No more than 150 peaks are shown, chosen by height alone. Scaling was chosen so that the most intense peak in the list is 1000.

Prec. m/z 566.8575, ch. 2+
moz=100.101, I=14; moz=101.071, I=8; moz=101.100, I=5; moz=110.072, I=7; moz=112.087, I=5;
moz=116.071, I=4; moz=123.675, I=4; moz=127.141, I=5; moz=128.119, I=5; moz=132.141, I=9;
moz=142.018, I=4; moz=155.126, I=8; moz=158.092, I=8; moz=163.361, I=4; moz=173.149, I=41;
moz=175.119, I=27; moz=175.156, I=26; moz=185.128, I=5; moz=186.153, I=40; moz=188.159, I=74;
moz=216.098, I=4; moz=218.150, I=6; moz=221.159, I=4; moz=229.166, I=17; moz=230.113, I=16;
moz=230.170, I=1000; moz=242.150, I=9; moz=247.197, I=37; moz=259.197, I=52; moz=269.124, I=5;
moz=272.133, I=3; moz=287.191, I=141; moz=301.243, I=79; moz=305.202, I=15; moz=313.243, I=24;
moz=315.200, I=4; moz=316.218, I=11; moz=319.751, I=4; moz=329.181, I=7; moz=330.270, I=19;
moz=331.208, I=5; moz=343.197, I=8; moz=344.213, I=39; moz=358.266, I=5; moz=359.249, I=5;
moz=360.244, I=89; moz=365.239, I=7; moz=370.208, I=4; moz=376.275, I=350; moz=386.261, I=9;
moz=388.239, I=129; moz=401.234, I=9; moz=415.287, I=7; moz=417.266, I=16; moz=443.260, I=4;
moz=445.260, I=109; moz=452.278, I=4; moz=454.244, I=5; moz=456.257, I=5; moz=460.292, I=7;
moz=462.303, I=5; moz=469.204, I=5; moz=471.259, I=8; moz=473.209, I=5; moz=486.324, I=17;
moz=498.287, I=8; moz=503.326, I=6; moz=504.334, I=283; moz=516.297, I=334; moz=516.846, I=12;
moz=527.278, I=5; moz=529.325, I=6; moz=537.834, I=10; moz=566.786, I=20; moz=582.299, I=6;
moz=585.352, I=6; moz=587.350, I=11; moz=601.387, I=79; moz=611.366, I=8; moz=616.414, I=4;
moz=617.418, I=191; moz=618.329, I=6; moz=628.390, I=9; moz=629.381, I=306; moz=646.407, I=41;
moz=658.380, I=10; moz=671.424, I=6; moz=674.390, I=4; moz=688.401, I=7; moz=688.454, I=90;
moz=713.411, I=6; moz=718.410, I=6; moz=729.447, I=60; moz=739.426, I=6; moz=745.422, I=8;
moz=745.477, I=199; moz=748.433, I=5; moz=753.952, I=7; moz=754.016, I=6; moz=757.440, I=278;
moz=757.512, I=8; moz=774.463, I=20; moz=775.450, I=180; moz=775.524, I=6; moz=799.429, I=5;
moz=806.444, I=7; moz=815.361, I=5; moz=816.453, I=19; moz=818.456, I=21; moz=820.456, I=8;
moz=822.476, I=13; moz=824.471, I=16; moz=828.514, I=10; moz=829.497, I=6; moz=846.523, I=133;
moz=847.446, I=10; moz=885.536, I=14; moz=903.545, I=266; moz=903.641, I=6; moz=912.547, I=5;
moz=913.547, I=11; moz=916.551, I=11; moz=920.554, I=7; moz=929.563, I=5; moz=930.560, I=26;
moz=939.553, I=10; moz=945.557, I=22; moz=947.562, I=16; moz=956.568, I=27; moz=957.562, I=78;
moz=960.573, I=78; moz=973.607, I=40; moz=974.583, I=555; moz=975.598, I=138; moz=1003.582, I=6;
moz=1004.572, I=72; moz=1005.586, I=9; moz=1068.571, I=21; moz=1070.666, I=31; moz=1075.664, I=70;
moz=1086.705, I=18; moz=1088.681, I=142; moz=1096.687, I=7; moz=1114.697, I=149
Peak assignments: y1 +K[TMT6plex] 376.275, y2 +Q 504.334, y3 +L 617.418, y4 +A 688.454, y5 +G 745.477, y6 +T 846.523, b1 +[TMT6plex]-G 287.191, b2 +T 388.239, b3 +G 445.260, b4 +A 516.297, b5 +L 629.381, b6 +Q 757.440, y1-H2O 358.266, y1-NH3 359.249, y2-H2O 486.324, y4-NH3 671.424, y6-H2O 828.514, y6-NH3 829.497, b4-H2O 498.287, b5-H2O 611.366, b6-H2O 739.426, a1 259.197, a2 360.244, a3 417.266, a5 601.387, a6 729.447, internal AL 185.128, internal TGA 230.113, internal LQ 242.150, internal TGAL 343.197, internal GALQ 370.208, Imm-Q 101.071, whole tag 230.170
Leading candidate: [TMT6plex]-GTGALQK[TMT6plex]
Probability correct: 99%
Other possibilities: n/a
Mods: a TMT 6/10/11-plex tag on the N-terminus and a TMT 6/10/11-plex tag on K7
Monoisotopic mass: 1131.7018 Da
Error: -1.2 ppm
Backbone bonds with an ion: 6 of 6
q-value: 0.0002
Measured neutral mass: 1131.700 Da

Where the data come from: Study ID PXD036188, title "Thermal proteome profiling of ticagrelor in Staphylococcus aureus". The material is from Staphylococcus aureus. Recorded for this sample: tmt mix: ticagrelor doses and temperatures (2D thermal proteome profiling). Digestion of the proteins employed trypsin. Acquisition was done on Q Exactive.